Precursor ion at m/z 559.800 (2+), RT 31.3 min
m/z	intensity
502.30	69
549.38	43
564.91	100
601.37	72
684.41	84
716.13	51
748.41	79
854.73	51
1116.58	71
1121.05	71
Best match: GEAIM(ox)VVIDR 0.90
Share of listed intensity explained: 32%; Precursor neutral mass: 1117.585 Da
Fragment matches: 502.30 (y4), 601.37 (y5), 748.41 (y6)

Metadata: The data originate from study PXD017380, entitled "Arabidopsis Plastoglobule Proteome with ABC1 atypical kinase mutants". Species of origin: Arabidopsis thaliana. Experimental condition: strain: Col-0; time: 2.5 weeks growth; medium: soil, 16 hour photoperiod. Enzyme used for proteolysis: trypsin. Acquisition was done on Q Exactive.